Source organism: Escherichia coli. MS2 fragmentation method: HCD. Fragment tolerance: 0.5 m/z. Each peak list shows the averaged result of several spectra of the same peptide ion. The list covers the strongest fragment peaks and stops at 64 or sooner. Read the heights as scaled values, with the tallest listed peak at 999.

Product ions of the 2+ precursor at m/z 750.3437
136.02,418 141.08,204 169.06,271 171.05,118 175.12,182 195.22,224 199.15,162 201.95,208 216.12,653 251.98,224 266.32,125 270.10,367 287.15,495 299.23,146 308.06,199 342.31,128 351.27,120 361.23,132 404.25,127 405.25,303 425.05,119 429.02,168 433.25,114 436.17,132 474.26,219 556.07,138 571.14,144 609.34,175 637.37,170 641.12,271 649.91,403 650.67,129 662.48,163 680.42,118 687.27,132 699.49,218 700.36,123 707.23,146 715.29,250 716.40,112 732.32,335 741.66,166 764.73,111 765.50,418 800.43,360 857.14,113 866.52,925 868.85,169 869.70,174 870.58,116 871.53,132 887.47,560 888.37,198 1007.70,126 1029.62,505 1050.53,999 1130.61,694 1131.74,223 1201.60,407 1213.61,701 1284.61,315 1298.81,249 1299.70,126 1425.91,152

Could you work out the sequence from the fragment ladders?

The precursor has m/z 750.3437 and charge 2+, which gives a neutral mass of 1498.673 Da.

y ladder (C-terminus first), start = water + proton (19.018):
y1 175.12: +156.10 = R
y(n) 361.23: +186.11 = a gap that could be W, or A + D, or E + G, or S + V
y(n) 474.26: +113.03 = L/I
y(n) 637.37: +163.11 = Y
y(n) 800.43: +163.06 = Y
y(n) 887.47: +87.04 = S
y(n) 1050.53: +163.06 = Y
y(n) 1213.61: +163.08 = Y
y(n) 1284.61: +71.00 = A
What is left from the last y ion to MH+: 215.07 = a gap that could be K/Q + S, or N + T

The b-ion series, read from the N-terminus, with a start of 1.007 (one proton):
b2 216.12: +215.11 = a gap that could be K/Q + S, or N + T
b3 287.15: +71.03 = A

That gives {215.11}AYYSYYL{186.11}R; these steps do not settle the rest. L = Leu or Ile.

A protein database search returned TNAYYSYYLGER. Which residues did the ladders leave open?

Gap 215.11 -> TN (215.091)
Gap 186.11 -> GE (186.064)
Whole peptide: calculated 1498.673 Da, measured 1498.673.

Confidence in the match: confident, 99%
Ions assigned: y1 (175.12); y3 (361.23); y4 (474.26); y5 (637.37); y6 (800.43); y7 (887.47); y8 (1050.53); y9 (1213.61); y10 (1284.61); b2 (216.12); b3 (287.15); b2-NH3 (199.15); b3-NH3 (270.10); b4-NH3 (433.25); p-H2O++ (741.66); Y immonium (136.02); y7 isotope (888.37)